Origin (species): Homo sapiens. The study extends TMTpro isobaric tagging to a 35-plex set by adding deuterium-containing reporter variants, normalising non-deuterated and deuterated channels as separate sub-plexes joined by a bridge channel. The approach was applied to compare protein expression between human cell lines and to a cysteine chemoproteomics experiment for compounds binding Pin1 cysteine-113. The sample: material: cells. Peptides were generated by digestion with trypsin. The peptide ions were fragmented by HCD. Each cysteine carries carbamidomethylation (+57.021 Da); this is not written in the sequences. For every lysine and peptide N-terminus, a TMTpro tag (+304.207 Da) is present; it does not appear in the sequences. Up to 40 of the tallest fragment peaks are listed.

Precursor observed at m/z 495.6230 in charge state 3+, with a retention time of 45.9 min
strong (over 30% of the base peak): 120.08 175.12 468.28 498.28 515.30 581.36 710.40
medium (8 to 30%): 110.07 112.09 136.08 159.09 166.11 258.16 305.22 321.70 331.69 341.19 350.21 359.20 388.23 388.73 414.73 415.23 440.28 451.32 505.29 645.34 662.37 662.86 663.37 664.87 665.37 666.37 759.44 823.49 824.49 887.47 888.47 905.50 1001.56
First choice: YIEIFPSRR
Match probability: 99%
Elemental formula: C63[13C]7H110N16[15N]2O17 | Monoisotopic mass: 1483.8472 Da | Mass error: -0.0 ppm | Explained intensity: 68% | Bond coverage: 7 of 8 | Source protein: G-rich sequence factor 1 (GRSF1, Q12849) | Location: 318-326 | Species: Homo sapiens | Order taken from the database: P6-S7
Marked peaks:
* 175.12 = y1
* 166.11 = y2^2+
* 515.30 = y4
* 258.16 = y4^2+
* 662.37 = y5
* 331.69 = y5^2+
* 388.23 = y6^2+
* 468.28 = b1
* 581.36 = b2
* 710.40 = b3
* 823.49 = b4
* 498.28 = y4-17
* 645.34 = y5-17
* 887.47 = y7-17
* 440.28 = a1
* 341.19 = int. PSR
* 112.09 = immonium R-17
* 120.08 = immonium F
* 136.08 = immonium Y
* 305.22 = tag ion
* 824.49 = b4 iso1